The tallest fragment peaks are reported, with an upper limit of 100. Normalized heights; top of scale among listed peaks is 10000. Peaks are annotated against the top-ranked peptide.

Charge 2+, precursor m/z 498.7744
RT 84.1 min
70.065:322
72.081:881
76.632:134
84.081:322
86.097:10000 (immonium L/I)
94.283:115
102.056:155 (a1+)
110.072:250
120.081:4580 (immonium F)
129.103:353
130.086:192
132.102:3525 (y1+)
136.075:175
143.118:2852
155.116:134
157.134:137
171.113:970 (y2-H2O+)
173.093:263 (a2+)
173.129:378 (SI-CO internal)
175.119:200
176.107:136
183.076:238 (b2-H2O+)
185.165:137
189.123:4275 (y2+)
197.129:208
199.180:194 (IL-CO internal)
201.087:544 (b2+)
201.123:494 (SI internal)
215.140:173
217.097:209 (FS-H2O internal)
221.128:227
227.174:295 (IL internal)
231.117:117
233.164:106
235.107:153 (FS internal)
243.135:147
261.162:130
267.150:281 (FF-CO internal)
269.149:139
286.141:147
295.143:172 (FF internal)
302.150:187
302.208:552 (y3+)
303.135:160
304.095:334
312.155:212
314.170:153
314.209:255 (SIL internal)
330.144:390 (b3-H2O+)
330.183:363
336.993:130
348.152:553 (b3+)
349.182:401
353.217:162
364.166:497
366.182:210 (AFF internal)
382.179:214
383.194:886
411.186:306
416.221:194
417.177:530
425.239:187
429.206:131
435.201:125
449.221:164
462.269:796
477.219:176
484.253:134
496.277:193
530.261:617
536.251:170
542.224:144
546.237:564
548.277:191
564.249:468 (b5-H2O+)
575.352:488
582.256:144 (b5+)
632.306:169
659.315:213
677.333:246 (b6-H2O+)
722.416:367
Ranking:
1. EAFFSILGL (0.99)
Modifications: none; Elemental formula: C49H73N9O13; Precursor error: +1.5 ppm; Matched intensity: 63%

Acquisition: The sample is from Maribacter sp. MAR_2009_72. Protease for the digest: trypsin. The peptide ions were fragmented by HCD; the mass spectrometer was Q Exactive HF.